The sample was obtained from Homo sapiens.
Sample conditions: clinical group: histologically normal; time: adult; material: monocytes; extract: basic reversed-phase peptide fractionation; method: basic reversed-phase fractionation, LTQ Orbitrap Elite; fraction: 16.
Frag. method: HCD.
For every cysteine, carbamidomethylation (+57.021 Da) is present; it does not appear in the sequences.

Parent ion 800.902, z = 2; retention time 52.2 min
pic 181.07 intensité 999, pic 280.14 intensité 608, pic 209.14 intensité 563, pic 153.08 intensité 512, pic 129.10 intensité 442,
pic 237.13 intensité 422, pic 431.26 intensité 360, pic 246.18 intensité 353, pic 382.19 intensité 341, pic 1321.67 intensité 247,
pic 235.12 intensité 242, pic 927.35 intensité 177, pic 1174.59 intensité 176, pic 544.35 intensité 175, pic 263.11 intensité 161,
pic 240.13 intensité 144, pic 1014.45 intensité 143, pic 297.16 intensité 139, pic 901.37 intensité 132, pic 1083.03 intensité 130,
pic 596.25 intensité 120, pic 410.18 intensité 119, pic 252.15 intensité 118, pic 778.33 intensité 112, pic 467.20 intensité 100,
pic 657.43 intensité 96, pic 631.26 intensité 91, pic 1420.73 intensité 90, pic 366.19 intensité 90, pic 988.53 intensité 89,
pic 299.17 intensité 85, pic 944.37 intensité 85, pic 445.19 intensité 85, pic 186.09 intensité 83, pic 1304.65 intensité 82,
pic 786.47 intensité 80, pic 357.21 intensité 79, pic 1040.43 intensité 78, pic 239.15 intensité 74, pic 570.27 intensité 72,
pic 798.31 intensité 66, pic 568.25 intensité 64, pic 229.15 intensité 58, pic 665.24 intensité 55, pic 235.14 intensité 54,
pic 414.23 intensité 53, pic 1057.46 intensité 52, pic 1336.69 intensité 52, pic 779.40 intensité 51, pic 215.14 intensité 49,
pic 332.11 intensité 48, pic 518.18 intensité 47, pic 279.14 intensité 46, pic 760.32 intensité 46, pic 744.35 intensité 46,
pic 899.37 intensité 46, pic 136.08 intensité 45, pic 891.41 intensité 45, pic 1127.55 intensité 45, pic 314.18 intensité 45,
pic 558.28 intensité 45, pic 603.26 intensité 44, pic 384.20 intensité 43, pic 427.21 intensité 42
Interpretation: [Carbamyl]-HVFGESDELIGQKV, probability 99%
Modified residues: carbamylation on the N-terminus
Monoisotopic mass: 1599.7893 Da
Intensity explained: 50%
Bond coverage: 9 of 13
Source protein: Triosephosphate isomerase (TPI1, P60174)
Protein's organism: Homo sapiens
Order not shown by the fragments: G4-E5, S6-D7, G11-Q12, K13-V14
Peak labels:
181.07,b1
280.14,b2
153.08,a1
431.26,y4
246.18,y2
1321.67,y12
1174.59,y11
544.35,y5
252.15,a2
657.43,y6
1420.73,y13
988.53,y9
299.17,int IGQ
944.37,b8
445.19,int SDEL
186.09,int GQ
1304.65,y12-17
786.47,y7
357.21,y3-17
229.15,y2-17
414.23,y4-17
1057.46,b9
332.11,int ESD
314.18,int GQK
427.21,b3